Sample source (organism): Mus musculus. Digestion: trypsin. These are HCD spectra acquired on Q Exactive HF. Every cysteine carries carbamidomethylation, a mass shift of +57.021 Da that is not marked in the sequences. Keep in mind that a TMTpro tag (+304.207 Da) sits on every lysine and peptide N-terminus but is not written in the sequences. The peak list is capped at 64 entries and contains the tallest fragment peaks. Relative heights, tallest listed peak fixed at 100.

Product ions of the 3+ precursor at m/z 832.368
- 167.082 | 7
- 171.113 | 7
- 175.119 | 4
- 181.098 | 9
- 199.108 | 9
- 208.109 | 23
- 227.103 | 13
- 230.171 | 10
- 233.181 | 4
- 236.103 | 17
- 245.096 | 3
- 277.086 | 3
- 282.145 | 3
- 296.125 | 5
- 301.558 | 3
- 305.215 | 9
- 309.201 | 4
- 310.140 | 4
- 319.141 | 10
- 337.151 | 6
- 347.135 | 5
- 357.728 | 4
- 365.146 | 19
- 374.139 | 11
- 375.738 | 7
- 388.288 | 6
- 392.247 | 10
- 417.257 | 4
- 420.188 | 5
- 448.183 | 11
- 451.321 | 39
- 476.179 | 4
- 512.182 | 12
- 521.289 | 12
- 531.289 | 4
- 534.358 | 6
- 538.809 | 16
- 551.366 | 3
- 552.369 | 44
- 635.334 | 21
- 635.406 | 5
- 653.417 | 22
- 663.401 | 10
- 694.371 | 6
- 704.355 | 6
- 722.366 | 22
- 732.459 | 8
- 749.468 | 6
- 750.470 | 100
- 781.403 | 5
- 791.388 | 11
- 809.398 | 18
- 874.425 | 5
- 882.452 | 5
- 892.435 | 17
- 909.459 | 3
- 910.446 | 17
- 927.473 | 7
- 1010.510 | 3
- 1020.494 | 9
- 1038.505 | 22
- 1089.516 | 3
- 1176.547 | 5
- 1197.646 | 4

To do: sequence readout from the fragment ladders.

From precursor m/z 832.368 and charge 3+, the neutral mass comes to 2494.082 Da.

With water plus a proton (19.018) as the starting point, the y ladder from the C-terminus reads:
y1 451.321: +432.303 = K(+304.21)
y2 552.369: +101.048 = T
y3 653.417: +101.048 = T
y4 750.470: +97.053 = P
Remainder from the last y ion to MH+: 1744.62 = a gap, not read here

b-ion ladder, read starting at the N-terminus, from a single proton (1.007):
b1 392.247: +391.240 = S with the terminal +304.21
b2 521.289: +129.042 = E
b3 635.334: +114.045 = N
b4 722.366: +87.032 = S
b5 809.398: +87.032 = S
b6 910.446: +101.048 = T
b7 1038.505: +128.059 = Q

Joining the ladders at b 1038.505 and y 750.470: 707.12 = a gap, not read here

From these steps alone: SENSSTQ[707.12 Da]PTTK.

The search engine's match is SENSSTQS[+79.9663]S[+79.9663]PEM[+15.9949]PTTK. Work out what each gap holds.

S[+79.9663]S[+79.9663]PEM[+15.9949] weighs 707.127, for the gap of 707.12.
The peptide's calculated mass is 2494.083 Da.

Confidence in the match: very high
Interpreted peaks: 451.321 = y1, 552.369 = y2, 653.417 = y3, 750.470 = y4, 375.738 = y4^2, 392.247 = b1, 521.289 = b2, 635.334 = b3, 722.366 = b4, 809.398 = b5, 910.446 = b6, 1038.505 = b7, 534.358 = y2-H2O, 635.406 = y3-H2O, 732.459 = y4-H2O, 704.355 = b4-H2O, 791.388 = b5-H2O, 892.435 = b6-H2O, 1020.494 = b7-H2O, 694.371 = a4, 781.403 = a5, 882.452 = a6, 1010.510 = a7, 171.113 = int PT-CO, 181.098 = int PT-H2O, 199.108 = int PT, 227.103 = int PE, 245.096 = int M[+15.9949]P, 277.086 = int EM[+15.9949], 374.139 = int PEM[+15.9949], 305.215 = intact tag